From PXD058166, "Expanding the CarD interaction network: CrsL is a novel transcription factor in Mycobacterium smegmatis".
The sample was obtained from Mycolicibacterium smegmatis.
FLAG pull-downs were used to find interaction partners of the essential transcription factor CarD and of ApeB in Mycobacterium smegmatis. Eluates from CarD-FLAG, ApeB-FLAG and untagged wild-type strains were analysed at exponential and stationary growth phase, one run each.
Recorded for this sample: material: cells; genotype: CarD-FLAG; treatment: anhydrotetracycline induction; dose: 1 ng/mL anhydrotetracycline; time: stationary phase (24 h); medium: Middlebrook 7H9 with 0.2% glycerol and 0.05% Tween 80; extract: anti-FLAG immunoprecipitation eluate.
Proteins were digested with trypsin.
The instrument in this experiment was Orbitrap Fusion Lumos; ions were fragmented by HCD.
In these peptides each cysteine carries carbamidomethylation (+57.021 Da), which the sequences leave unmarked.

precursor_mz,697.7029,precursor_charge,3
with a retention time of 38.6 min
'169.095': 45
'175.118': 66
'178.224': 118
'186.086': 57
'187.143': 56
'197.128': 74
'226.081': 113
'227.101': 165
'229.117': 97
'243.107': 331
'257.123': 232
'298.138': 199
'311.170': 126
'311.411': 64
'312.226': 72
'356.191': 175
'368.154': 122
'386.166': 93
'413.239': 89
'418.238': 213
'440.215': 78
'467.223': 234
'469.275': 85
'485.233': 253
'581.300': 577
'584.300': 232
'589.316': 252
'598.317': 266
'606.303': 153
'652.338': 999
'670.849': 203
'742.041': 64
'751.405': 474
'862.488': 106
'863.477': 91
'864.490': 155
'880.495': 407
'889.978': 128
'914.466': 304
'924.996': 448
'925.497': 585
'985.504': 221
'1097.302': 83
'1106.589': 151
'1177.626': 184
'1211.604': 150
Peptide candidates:
1) NQALRPVTPEAYVAYGVSR (confident)
Molecular formula: C93H147N27O28
Error: -1.9 ppm
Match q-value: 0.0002
From protein: Short-chain dehydrogenase/reductase SDR (ephD, I7G4S9)
Location: 545-563
Protein's organism: Mycolicibacterium smegmatis
Order not fixed by the main ion series: N1-Q2, A3-T8, P9-E10, G16-S18
Identified fragments: 175.118 y1; 418.238 y4; 581.300 y5; 652.338 y6; 751.405 y7; 914.466 y8; 985.504 y9; 1211.604 y11; 606.303 y11++; 924.996 y17++; 243.107 b2; 880.495 b8; 1106.589 b10; 1177.626 b11; 589.316 b11++; 670.849 b12++; 226.081 b2-NH3; 862.488 b8-H2O; 863.477 b8-NH3; 197.128 PV internal; 227.101 PE internal; 298.138 PEA internal; 925.497 y17++ 13C